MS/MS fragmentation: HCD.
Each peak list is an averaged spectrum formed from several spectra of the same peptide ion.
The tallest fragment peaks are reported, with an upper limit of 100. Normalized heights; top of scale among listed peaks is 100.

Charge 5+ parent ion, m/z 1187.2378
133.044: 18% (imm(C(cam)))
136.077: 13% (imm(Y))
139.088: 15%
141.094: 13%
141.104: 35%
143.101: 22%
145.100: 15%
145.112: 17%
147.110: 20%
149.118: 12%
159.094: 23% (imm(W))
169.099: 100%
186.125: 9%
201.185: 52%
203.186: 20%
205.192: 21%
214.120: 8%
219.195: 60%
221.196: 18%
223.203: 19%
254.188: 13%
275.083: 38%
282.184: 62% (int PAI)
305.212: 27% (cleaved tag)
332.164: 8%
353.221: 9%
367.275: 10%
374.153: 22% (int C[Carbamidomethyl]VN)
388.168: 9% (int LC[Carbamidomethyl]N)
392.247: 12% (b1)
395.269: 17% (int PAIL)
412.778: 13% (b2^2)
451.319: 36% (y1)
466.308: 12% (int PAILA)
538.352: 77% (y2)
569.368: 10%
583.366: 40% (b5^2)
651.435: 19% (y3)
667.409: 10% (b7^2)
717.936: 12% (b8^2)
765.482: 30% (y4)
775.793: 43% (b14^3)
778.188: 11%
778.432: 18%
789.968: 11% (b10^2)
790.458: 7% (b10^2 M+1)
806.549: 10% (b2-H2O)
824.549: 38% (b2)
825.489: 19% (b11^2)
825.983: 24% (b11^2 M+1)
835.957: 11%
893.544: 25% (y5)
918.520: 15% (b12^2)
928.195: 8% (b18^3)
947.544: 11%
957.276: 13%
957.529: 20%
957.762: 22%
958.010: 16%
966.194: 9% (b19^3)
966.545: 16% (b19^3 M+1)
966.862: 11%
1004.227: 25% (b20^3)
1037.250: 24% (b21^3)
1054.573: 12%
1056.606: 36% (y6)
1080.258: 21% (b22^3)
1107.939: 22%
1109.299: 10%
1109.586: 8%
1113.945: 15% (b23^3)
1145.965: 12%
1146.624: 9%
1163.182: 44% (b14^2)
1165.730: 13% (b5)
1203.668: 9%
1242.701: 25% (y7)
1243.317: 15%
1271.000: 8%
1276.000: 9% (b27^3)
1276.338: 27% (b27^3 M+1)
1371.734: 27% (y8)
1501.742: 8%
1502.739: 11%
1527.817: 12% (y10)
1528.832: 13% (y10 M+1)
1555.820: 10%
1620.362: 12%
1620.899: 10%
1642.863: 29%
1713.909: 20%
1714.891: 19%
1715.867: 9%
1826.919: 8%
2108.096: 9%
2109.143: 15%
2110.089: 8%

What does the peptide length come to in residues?
It has 43 residues.

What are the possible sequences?
[iTRAQ8plex]-SK[iTRAQ8plex]PPFPATSGAWGK[iTRAQ8plex]PTC[Carbamidomethyl]VNNVETLC[Carbamidomethyl]NVPAILANGVEWYQNISK[iTRAQ8plex]
Est. probability: 99%

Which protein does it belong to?
NADH-quinone oxidoreductase subunit F (nuoF, P31979), residues 199 to 241.

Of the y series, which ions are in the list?
y1, y2, y3, y4, y5, y6, y7, y8 and y10.

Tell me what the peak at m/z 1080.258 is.
The m/z 1080.258 peak is b22^3, meaning the first 22 residues (SKPPFPATSGAWGKPTCVNNVE), charge 3+.